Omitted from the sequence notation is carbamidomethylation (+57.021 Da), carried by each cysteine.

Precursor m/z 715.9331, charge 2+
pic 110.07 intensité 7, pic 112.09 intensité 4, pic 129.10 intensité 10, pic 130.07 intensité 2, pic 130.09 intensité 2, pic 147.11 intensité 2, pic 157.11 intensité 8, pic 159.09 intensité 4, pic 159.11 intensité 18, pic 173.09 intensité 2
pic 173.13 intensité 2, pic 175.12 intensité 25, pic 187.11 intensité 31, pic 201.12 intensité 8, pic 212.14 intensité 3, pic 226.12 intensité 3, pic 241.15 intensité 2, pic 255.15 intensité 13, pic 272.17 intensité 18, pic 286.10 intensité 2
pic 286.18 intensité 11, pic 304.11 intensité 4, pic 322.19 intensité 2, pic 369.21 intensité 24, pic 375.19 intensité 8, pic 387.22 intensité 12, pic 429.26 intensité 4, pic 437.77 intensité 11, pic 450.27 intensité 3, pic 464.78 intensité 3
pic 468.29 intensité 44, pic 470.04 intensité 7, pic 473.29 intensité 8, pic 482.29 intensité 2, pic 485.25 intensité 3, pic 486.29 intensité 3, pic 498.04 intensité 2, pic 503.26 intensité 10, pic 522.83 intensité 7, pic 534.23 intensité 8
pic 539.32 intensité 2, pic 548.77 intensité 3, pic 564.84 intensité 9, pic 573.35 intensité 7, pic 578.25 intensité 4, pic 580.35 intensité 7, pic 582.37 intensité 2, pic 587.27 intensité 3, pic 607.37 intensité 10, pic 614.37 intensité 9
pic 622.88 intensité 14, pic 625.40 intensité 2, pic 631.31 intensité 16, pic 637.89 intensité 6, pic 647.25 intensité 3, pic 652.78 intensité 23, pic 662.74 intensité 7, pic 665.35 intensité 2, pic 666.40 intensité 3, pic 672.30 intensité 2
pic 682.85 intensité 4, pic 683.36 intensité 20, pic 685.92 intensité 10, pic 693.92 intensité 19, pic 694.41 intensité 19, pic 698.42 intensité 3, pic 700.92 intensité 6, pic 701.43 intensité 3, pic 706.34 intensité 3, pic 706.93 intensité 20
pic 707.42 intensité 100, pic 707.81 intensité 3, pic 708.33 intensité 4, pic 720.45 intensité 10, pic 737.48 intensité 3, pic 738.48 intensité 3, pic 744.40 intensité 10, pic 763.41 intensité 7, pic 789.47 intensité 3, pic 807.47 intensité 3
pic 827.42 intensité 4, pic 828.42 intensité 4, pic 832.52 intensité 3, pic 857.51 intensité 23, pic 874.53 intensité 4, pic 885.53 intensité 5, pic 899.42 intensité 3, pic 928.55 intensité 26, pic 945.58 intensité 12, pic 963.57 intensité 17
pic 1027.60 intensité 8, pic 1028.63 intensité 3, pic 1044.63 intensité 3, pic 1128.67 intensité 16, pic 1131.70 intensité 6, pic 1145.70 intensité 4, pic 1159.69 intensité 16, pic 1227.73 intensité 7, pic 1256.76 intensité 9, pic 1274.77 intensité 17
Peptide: SVVTVAHLRPVPR (0.99)
Modified residues: none
Error: -0.1 ppm
Observed mass: 1429.852 Da
Residues whose order the peaks leave open: S1-V2, P10-V11
Ions assigned: 110.07 is imm(H), 112.09 is imm(R-NH3), 157.11 is y1-H2O+, 159.11 is a2+, 173.13 is VT-CO internal, 175.12 is y1+, 187.11 is b2+, 201.12 is VT internal, 255.15 is y2-NH3+, 272.17 is y2+, 286.18 is b3+, 322.19 is AHL internal, 369.21 is b4-H2O+, 387.22 is b4+, 429.26 is y7-NH3++, 437.77 is y7++, 464.78 is y8-NH3++, 468.29 is y4+, 473.29 is y8++, 482.29 is b9++, 486.29 is b5+, 522.83 is y9++, 539.32 is b6-H2O+, 564.84 is y10-NH3++, 573.35 is y10++, 580.35 is b11++, 607.37 is y5-NH3+, 614.37 is y11-NH3++, 622.88 is y11++, 706.93 is precursor-H2O++, 707.42 is precursor-NH3++, 720.45 is y6-NH3+, 737.48 is y6+, 789.47 is b8-H2O+, 807.47 is b8+, 857.51 is y7-NH3+, 874.53 is y7+, 928.55 is y8-NH3+, 945.58 is y8+, 963.57 is b9+, 1027.60 is y9-NH3+, 1044.63 is y9+, 1128.67 is y10-NH3+, 1131.70 is a11+, 1145.70 is y10+, 1159.69 is b11+, 1227.73 is y11-NH3+, 1256.76 is b12+

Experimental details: Origin (species): Homo sapiens. The digesting enzyme was trypsin. Fragmentation used: HCD.